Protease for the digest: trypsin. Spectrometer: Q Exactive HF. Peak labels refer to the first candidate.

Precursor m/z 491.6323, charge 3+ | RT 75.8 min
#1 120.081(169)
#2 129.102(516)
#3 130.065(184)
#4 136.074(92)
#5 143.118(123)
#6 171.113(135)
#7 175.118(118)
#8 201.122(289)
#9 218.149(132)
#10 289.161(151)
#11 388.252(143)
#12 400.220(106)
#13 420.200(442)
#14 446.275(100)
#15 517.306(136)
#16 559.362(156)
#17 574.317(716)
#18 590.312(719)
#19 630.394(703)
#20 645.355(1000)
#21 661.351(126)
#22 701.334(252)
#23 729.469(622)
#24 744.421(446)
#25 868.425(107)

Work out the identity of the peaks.
120.081: imm. F; 129.102: y1-H2O; 143.118: GI-CO internal; 171.113: GI internal; 201.122: y2-NH3; 218.149: y2; 388.252: y4; 446.275: b4; 517.306: y5; 559.362: b5; 574.317: y6; 630.394: b6; 645.355: y7; 729.469: b7; 744.421: y8

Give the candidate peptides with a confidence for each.
KFGIIAVVAGEGLAK [0.99]